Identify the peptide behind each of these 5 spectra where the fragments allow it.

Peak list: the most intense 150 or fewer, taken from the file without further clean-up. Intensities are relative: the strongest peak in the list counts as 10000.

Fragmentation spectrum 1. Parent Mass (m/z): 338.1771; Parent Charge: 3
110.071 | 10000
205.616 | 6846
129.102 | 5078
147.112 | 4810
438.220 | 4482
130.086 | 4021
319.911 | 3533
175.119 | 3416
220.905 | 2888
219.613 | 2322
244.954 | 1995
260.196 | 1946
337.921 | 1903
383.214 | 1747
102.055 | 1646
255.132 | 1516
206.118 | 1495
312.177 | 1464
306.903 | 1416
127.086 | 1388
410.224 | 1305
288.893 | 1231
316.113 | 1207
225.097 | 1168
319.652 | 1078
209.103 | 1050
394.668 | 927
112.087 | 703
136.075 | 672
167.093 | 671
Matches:
  [+57.0215]-RSHAEDLK, 0.45
  RSH[+57.0215]AEDLK, 0.25
These differ only in where the modification sits.
Observed mass: 1011.509 Da
Explained peaks (top candidate): {"102.055": "immonium E", "110.071": "immonium H", "112.087": "immonium R-NH3", "129.102": "y1-H2O", "130.086": "y1-NH3", "147.112": "y1", "209.103": "HA internal", "219.613": "b3++", "225.097": "SH internal", "255.132": "b4++", "260.196": "y2", "316.113": "AED internal", "319.652": "b5++", "410.224": "a3", "438.220": "b3"}

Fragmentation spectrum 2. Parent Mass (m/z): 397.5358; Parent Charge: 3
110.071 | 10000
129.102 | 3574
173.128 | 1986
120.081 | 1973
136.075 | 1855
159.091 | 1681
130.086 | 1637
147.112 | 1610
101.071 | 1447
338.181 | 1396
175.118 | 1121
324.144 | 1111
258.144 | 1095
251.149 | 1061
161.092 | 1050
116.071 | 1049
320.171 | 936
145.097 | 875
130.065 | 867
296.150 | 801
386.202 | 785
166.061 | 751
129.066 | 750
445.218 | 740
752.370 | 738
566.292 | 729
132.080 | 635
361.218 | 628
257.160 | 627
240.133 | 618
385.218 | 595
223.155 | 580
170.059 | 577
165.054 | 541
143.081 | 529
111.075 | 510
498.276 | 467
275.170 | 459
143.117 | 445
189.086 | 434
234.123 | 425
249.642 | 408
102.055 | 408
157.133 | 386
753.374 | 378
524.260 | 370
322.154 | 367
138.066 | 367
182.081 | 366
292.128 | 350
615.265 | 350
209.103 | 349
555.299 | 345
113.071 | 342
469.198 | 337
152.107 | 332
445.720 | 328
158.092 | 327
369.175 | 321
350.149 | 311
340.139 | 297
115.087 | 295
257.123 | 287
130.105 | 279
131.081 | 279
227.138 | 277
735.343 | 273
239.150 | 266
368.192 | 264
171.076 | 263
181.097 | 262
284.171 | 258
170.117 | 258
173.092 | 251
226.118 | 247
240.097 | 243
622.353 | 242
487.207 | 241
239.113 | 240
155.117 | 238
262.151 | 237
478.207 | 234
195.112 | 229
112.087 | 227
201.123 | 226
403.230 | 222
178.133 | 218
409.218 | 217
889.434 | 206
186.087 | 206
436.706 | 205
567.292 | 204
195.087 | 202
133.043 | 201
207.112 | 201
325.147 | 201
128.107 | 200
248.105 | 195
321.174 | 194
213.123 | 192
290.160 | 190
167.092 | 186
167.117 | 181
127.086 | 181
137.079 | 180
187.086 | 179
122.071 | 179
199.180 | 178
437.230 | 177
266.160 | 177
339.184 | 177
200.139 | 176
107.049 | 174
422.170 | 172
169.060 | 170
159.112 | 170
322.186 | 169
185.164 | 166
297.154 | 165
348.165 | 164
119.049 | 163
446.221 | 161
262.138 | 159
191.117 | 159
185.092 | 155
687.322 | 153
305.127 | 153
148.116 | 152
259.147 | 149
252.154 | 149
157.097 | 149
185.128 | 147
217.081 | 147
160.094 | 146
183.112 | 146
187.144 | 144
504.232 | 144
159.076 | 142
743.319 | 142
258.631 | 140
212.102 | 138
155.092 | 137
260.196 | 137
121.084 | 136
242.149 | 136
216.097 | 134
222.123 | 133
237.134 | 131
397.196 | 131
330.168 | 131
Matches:
  TSIHWYQQK, 0.99
Monoisotopic mass: 1189.5880 Da; Observed mass: 1189.586 Da; Termini: one end was not made by the enzyme
Explained peaks: {"101.071": "immonium Q", "110.071": "immonium H", "111.075": "immonium H M+1", "129.102": "y1-H2O", "130.086": "y1-NH3", "130.105": "y1-H2O M+1", "136.075": "immonium Y", "137.079": "immonium Y M+1", "147.112": "y1", "148.116": "y1 M+1", "159.091": "immonium W", "160.094": "immonium W M+1", "161.092": "a2", "171.076": "b2-H2O", "189.086": "b2", "257.160": "y2-H2O", "258.144": "y2-NH3", "259.147": "y2-NH3 M+1", "275.170": "y2", "320.171": "SIH-H2O internal", "321.174": "SIH-H2O internal M+1", "338.181": "SIH internal", "339.184": "SIH internal M+1", "385.218": "y3-H2O", "386.202": "y3-NH3", "403.230": "y3", "436.706": "y6-NH3++", "437.230": "IHW internal", "445.218": "y6++", "445.720": "y6++ M+1", "446.221": "y6++ M+2", "478.207": "WYQ internal", "487.207": "HWY internal", "524.260": "SIHW internal", "566.292": "y4", "567.292": "y4 M+1", "615.265": "HWYQ internal", "735.343": "y5-NH3", "752.370": "y5", "753.374": "y5 M+1", "889.434": "y6"}

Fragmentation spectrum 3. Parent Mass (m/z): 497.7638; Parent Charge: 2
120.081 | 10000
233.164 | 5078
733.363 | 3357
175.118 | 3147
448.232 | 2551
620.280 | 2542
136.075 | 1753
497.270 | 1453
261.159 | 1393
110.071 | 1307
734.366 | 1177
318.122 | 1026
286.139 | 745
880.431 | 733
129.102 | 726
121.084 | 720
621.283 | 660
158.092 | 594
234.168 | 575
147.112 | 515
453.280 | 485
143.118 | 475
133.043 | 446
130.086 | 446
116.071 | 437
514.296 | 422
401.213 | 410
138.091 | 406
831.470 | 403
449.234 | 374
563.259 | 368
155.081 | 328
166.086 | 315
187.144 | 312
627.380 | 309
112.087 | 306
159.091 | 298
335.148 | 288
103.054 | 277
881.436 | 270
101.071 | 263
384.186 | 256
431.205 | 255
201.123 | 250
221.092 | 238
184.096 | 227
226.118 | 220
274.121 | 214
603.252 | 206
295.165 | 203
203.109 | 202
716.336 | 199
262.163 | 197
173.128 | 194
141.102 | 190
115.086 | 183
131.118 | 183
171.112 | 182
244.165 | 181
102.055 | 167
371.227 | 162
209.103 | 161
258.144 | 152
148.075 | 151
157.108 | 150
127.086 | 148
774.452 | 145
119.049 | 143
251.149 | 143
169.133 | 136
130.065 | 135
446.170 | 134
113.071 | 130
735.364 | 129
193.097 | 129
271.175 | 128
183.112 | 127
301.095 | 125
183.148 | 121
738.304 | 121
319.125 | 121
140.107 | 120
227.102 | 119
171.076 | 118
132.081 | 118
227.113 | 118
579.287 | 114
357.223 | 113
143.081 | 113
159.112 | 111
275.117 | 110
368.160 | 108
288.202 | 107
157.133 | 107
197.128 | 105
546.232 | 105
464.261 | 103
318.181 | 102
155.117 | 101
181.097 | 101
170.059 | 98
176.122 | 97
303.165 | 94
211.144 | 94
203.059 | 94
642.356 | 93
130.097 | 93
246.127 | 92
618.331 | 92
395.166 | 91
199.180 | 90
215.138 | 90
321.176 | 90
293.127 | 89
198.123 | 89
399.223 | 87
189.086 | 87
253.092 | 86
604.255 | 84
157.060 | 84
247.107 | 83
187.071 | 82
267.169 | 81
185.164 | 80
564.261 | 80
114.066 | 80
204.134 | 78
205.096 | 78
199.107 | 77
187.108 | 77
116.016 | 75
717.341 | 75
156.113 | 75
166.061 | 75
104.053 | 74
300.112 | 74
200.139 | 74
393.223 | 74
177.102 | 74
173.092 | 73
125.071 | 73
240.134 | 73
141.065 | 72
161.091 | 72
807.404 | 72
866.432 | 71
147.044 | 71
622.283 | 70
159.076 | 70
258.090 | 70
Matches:
  LFLGDLC[+57.0215]R selected as M+1, 0.99
Monoisotopic mass: 992.5113 Da; Observed mass: 993.513 Da (M+1 peak)
Explained peaks: {"112.087": "immonium R-NH3", "120.081": "immonium F", "121.084": "immonium F M+1", "133.043": "immonium C(cam)", "143.118": "LG-CO internal", "157.108": "y1-H2O", "158.092": "y1-NH3", "171.112": "LG internal", "175.118": "y1", "176.122": "y1 M+1", "233.164": "a2", "234.168": "a2 M+1", "246.127": "LC[+57.0215]-CO internal", "261.159": "b2", "262.163": "b2 M+1", "274.121": "LC[+57.0215] internal", "286.139": "LGD internal", "318.122": "y2-NH3", "318.181": "FLG internal", "319.125": "y2-NH3 M+1", "335.148": "y2", "399.223": "LGDL internal", "431.205": "y3-NH3", "446.170": "GDLC[+57.0215] internal", "448.232": "y3", "449.234": "y3 M+1", "546.232": "y4-NH3", "563.259": "y4", "564.261": "y4 M+1", "603.252": "y5-NH3", "604.255": "y5-NH3 M+1", "620.280": "y5", "621.283": "y5 M+1", "622.283": "y5 M+2", "716.336": "y6-NH3", "717.341": "y6-NH3 M+1", "733.363": "y6", "734.366": "y6 M+1", "735.364": "y6 M+2", "880.431": "y7", "881.436": "y7 M+1"}

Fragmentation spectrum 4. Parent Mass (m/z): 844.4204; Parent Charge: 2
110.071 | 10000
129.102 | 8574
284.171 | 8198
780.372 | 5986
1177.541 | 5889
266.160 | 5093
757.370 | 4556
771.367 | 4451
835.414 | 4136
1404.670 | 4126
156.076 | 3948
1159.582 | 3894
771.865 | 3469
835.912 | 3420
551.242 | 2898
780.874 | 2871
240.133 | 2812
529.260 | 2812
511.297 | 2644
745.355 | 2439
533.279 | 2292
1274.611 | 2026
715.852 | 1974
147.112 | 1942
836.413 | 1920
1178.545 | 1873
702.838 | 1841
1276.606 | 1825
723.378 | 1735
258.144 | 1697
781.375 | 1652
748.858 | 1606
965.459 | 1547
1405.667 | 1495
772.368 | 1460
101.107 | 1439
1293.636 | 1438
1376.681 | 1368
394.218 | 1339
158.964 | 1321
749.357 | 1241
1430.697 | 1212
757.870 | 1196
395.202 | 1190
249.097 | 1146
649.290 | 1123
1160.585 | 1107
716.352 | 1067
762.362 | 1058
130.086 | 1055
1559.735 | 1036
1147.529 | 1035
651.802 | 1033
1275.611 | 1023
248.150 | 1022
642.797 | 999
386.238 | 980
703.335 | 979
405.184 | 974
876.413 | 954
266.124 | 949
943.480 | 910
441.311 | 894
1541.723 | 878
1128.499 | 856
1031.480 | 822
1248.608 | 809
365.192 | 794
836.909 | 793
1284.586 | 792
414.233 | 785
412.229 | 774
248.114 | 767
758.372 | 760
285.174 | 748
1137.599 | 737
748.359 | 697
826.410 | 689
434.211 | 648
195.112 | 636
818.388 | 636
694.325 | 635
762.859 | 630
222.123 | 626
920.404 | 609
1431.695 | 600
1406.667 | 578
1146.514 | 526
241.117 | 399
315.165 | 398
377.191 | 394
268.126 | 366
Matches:
  KEGVDGTQKPDVQHK + a sodium ion in place of a proton (+21.982 Da) (site open), 0.90
Observed mass: 1686.826 Da
Explained peaks: {"101.107": "a1", "110.071": "immonium H", "129.102": "y1-H2O", "130.086": "y1-NH3", "147.112": "y1", "240.133": "b2-H2O", "241.117": "b2-NH3", "258.144": "b2", "266.124": "QH internal", "266.160": "y2-H2O", "284.171": "y2", "285.174": "y2 M+1", "315.165": "b3", "365.192": "VQH internal", "386.238": "a4", "394.218": "y3-H2O", "395.202": "y3-NH3", "412.229": "y3", "414.233": "b4", "511.297": "y4", "529.260": "b5", "694.325": "b13-NH3++", "702.838": "b13++", "703.335": "b13++ M+1", "715.852": "y13++", "716.352": "y13++ M+1", "745.355": "y6", "762.362": "b14-H2O++", "762.859": "b14-H2O++ M+1", "771.367": "b14++", "771.865": "b14++ M+1", "772.368": "b14++ M+2", "780.372": "y14++", "780.874": "y14++ M+1", "781.375": "y14++ M+2", "835.414": "p-H2O++", "835.912": "p-H2O++ M+1", "836.413": "p-H2O++ M+2", "836.909": "p-H2O++ M+3", "943.480": "b9", "1159.582": "y10", "1160.585": "y10 M+1", "1177.541": "b11", "1178.545": "b11 M+1", "1248.608": "a12", "1274.611": "y11", "1275.611": "y11 M+1", "1276.606": "b12", "1376.681": "a13", "1404.670": "b13", "1405.667": "b13 M+1", "1406.667": "b13 M+2", "1430.697": "y13", "1431.695": "y13 M+1", "1541.723": "b14", "1559.735": "y14"}

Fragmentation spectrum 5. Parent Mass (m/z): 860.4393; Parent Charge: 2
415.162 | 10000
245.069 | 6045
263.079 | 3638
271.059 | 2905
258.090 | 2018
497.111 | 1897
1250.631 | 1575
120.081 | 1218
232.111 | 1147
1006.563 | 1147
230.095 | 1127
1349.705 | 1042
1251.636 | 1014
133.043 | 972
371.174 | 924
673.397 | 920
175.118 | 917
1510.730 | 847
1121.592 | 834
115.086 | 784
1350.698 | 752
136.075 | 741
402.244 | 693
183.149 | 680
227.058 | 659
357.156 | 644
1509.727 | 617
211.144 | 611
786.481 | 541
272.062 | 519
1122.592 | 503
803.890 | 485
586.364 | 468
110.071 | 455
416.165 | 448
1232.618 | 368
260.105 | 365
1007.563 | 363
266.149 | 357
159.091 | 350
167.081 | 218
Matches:
  LPC[+57.0215]VED[+57.0215]YLSAILNR, 0.35
Observed mass: 1718.864 Da
Explained peaks: {"133.043": "immonium C(cam)", "136.075": "immonium Y", "175.118": "y1", "183.149": "a2", "211.144": "b2", "357.156": "PC[+57.0215]V internal", "371.174": "b3", "402.244": "y3", "586.364": "y5", "673.397": "y6", "786.481": "y7", "803.890": "y13++", "1121.592": "y9", "1122.592": "y9 M+1", "1232.618": "y10-H2O", "1250.631": "y10", "1251.636": "y10 M+1", "1349.705": "y11", "1350.698": "y11 M+1", "1509.727": "y12", "1510.730": "y12 M+1"}

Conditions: The sample was sourced from Rattus norvegicus. Protein cleavage by trypsin.